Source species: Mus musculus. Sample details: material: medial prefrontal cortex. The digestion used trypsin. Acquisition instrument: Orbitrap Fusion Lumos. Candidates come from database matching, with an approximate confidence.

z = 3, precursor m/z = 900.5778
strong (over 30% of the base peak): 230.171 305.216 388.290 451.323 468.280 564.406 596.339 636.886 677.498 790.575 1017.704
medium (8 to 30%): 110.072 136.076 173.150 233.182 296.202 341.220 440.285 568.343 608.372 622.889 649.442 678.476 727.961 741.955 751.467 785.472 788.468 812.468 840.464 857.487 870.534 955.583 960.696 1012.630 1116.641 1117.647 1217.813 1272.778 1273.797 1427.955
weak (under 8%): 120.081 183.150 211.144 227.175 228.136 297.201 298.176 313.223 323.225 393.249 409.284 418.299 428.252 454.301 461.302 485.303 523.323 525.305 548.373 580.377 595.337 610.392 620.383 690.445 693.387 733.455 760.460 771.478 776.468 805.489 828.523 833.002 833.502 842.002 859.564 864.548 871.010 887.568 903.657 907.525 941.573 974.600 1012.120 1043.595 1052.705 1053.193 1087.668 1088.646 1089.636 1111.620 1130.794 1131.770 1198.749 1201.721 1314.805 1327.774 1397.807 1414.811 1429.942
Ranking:
1. (tmtpro)-YQPFK(tmtpro)PLSIGGIIILK(tmtpro), 99%
Modifications: a TMTpro tag on the N-terminus, a TMTpro tag on K5 and a TMTpro tag on K16; Chemical formula: C112[13C]21H218N22[15N]6O29; Calculated mass: 2698.6971 Da; Intensity explained: 65%; Cleavages seen: 14 of 15; Neutral mass: 2698.712 Da; Order taken from the database: P6-L7
Annotation: 451.323 (y1), 564.406 (y2), 677.498 (y3), 790.575 (y4), 903.657 (y5), 960.696 (y6), 1017.704 (y7), 1130.794 (y8), 1217.813 (y9), 1427.955 (y11), 1052.705 (y14(2+)), 468.280 (b1), 596.339 (b2), 693.387 (b3), 840.464 (b4), 1272.778 (b5), 636.886 (b5(2+)), 741.955 (b7(2+)), 785.472 (b8(2+)), 842.002 (b9(2+)), 870.534 (b10(2+)), 955.583 (b12(2+)), 1012.120 (b13(2+)), 776.468 (b8-H2O(2+)), 833.002 (b9-H2O(2+)), 833.502 (b9-NH3(2+)), 440.285 (a1), 568.343 (a2), 812.468 (a4), 183.150 (int(PL-CO)), 211.144 (int(PL)), 227.175 (int(II)), 228.136 (int(IGG)), 298.176 (int(PLS)), 341.220 (int(IGGI)), 525.305 (int(PLSIGG)), 580.377 (int(FK(tmtpro))), 805.489 (int(QPFK(tmtpro))), 887.568 (int(PFK(tmtpro)PL)), 974.600 (int(PFK(tmtpro)PLS)), 120.081 (imm(F)), 136.076 (imm(Y)), 305.216 (tag ion), 1012.630 (b13(2+)+i)